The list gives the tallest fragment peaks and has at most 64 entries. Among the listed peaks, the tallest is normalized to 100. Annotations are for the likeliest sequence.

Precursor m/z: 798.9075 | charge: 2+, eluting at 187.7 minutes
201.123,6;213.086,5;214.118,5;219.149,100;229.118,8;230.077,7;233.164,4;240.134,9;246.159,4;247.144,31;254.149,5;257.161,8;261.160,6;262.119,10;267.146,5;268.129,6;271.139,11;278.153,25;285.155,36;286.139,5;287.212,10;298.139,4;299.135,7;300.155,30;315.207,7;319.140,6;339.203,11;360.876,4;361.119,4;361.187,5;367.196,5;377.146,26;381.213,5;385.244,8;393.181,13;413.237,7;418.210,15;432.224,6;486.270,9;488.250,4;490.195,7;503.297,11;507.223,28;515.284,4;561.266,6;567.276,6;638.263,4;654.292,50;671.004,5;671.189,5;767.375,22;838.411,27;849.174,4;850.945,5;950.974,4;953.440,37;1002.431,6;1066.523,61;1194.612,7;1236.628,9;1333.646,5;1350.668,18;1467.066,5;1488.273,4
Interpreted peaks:
  201.123 internal LD-CO
  214.118 internal VN
  219.149 a2+
  229.118 internal LD
  230.077 internal ND
  233.164 internal IF-CO
  247.144 b2+
  261.160 internal IF
  262.119 internal FN
  271.139 internal VNG
  278.153 y2+
  285.155 internal NGI
  300.155 internal LDA
  361.119 internal NDM
  361.187 b3+
  377.146 internal FND
  393.181 y3+
  413.237 internal ILDA
  418.210 b4+
  490.195 y4-NH3+
  507.223 y4+
  654.292 y5+
  767.375 y6+
  838.411 y7+
  953.440 y8+
  1066.523 y9+
  1236.628 y11+
  1333.646 y12-NH3+
  1350.668 y12+
Plausible peptides:
1. FVNGILDAIFNDMK, probability 0.99
Modified residues: none | Chemical formula: C73H113N17O21S | Calculated monoisotopic mass: 1595.8018 Da | Error: -0.8 ppm | Bonds covered: 11 of 13 | Protein: Transcription antitermination protein NusB (nusB, Q8KBS4) | Residues: 124-137 | Species: Chlorobaculum tepidum | Precursor neutral mass: 1595.800 Da | Order not fixed by the main ion series: F1-V2, M13-K14

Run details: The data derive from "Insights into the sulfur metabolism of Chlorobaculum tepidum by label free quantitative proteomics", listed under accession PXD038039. Biological source: Chlorobaculum tepidum TLS. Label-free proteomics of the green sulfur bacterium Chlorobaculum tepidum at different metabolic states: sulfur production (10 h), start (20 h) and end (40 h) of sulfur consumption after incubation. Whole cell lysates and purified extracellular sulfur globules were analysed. Conditions of this sample: material: whole cell lysate; time: 20 hours post incubation. Proteins were cut into peptides with trypsin. Peptide fragmentation: HCD.